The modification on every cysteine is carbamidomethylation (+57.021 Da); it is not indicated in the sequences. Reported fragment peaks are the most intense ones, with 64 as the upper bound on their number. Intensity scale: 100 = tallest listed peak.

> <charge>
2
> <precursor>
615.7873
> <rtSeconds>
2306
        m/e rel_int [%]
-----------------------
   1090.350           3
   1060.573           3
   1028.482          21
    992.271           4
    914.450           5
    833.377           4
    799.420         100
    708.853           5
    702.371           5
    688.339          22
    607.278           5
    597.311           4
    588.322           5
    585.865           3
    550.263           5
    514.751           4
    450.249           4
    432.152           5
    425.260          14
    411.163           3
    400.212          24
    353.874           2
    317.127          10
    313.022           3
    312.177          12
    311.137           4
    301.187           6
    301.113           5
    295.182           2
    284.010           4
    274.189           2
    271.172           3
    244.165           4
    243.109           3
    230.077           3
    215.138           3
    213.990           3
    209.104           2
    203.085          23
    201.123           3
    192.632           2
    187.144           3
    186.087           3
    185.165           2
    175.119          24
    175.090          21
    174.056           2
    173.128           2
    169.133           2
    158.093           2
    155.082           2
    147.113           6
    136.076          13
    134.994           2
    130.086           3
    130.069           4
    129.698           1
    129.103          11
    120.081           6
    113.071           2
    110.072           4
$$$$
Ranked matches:
- MANDPNYLHR: 99%
Modified residues: none | Theoretical neutral mass: 1229.5611 Da | Bond coverage: 9 of 9 | Protein match: Serine/threonine-protein phosphatase 2A 65 kDa regulatory subunit A beta isoform (PPP2R1B, P30154) | Position in protein: 501-510 | Taxon: Homo sapiens | Observed mass: 1229.560 Da | Residues whose order the peaks leave open: none
Assignments: imm. H (110.072); imm. Y (136.076); y1-NH3 (158.093); a2 (175.090); y1 (175.119); AN internal (186.087); b2 (203.085); ND internal (230.077); AND internal (301.113); y2 (312.177); b3 (317.127); y6²⁺ (400.212); y3 (425.260); b4 (432.152); y8²⁺ (514.751); y9²⁺ (550.263); y4 (588.322); parent-NH3²⁺ (607.278); y5 (702.371); y6 (799.420); y7 (914.450); y8 (1028.482)

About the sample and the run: Organism(s): Homo sapiens. Fragmentation mode: HCD.